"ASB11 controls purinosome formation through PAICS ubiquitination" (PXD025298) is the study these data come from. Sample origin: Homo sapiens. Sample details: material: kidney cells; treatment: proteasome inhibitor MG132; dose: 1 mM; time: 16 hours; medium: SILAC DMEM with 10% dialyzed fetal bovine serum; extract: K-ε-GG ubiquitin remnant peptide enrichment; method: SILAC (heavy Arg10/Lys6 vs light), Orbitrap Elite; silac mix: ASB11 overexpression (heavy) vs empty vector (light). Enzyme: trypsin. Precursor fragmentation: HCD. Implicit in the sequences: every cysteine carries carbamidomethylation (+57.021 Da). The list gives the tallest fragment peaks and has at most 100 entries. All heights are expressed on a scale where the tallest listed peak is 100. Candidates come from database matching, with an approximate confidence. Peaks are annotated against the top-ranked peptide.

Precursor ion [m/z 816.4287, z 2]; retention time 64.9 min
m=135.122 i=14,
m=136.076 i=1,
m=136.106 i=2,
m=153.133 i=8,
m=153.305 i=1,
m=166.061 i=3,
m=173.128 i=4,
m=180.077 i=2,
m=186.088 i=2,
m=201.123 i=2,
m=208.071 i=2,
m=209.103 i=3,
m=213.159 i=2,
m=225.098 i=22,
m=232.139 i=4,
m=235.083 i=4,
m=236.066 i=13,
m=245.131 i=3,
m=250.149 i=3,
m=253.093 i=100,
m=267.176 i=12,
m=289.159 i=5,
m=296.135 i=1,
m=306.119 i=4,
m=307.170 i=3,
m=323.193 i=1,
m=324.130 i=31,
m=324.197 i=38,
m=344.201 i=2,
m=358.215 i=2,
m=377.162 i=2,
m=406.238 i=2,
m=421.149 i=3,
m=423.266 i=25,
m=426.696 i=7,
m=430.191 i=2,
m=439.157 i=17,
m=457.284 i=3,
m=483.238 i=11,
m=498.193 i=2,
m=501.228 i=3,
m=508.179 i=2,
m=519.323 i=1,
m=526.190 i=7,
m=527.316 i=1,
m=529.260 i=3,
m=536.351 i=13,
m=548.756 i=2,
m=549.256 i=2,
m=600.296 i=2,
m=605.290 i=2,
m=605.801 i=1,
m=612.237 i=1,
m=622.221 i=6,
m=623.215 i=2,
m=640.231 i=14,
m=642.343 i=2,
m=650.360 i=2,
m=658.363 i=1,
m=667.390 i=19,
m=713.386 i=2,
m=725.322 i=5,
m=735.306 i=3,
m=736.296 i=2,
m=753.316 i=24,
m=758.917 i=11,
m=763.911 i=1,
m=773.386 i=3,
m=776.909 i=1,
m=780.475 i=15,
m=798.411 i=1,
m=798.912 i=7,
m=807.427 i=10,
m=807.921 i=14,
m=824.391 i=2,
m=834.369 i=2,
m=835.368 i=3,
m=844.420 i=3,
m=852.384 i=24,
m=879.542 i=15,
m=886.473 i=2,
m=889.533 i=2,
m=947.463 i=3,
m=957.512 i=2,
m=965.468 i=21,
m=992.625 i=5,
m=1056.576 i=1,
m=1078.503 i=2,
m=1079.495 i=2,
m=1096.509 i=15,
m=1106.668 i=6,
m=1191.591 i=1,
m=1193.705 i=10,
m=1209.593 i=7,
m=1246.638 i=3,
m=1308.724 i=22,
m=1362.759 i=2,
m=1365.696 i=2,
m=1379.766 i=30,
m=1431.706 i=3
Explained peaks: 153.133 y1 +K(+6), 267.176 y2 +N, 324.197 y3 +G, 423.266 y4 +V, 536.351 y5 +L, 667.390 y6 +M, 780.475 y7 +I, 879.542 y8 +V, 992.625 y9 +I, 1106.668 y10 +N, 1193.705 y11 +S, 1308.724 y12 +D, 1379.766 y13 +A, 758.917 y14(2+) +H, 253.093 b2 +DH, 324.130 b3 +A, 439.157 b4 +D, 526.190 b5 +S, 640.231 b6 +N, 753.316 b7 +I, 377.162 b7(2+), 852.384 b8 +V, 426.696 b8(2+), 965.468 b9 +I, 483.238 b9(2+), 1096.509 b10 +M, 548.756 b10(2+), 1209.593 b11 +L, 135.122 y1-18, 136.106 y1-17, 250.149 y2-17, 307.170 y3-17, 406.238 y4-17, 519.323 y5-17, 650.360 y6-17, 235.083 b2-18, 306.119 b3-18, 421.149 b4-18, 508.179 b5-18, 622.221 b6-18, 735.306 b7-18, 736.296 b7-17, 834.369 b8-18, 947.463 b9-18, 1078.503 b10-18, 1191.591 b11-18, 225.098 a2, 296.135 a3, 498.193 a5, 612.237 a6, 725.322 a7, 824.391 a8, 807.427 precursor-18(2+), 807.921 precursor-17(2+), 209.103 int. HA, 213.159 int. IV, 245.131 int. IM, 344.201 int. VIM, 358.215 int. IML, 430.191 int. DSNI, 457.284 int. IVIM, 549.256 b10(2+) iso1, 623.215 b6-18 iso1, 835.368 b8-18 iso1, 1079.495 b10-18 iso1
First choice: DHADSNIVIMLVGNK(+6)
Assignment confidence: 0.99
Mods: a heavy SILAC label on K15; Formula: C63[13C]6H116N20O23S; Intensity explained: 87%; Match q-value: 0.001